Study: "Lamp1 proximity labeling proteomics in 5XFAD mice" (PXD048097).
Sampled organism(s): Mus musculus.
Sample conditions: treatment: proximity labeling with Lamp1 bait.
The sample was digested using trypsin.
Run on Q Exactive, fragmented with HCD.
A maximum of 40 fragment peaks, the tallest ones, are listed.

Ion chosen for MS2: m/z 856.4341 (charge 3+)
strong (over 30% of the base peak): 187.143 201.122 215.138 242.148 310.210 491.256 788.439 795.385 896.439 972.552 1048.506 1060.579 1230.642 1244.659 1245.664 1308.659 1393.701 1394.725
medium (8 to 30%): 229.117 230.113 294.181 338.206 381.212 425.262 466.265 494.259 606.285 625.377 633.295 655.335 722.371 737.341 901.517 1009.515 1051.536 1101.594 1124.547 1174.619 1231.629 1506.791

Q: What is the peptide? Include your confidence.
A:
#1 TLTQEEVEMLYEEALYTVLHR: fairly confident

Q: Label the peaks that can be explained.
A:
a2 187.143
b2 215.138
y3 425.262
y5 625.377
y6 788.439
y7 901.517
y8 972.552
y9 1101.594
y10 1230.642
y11 1393.701
y12 1506.791

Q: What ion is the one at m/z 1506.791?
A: The peak at m/z 1506.791 is the ion y12, which here means the last 12 residues (LYEEALYTVLHR), charge 1+.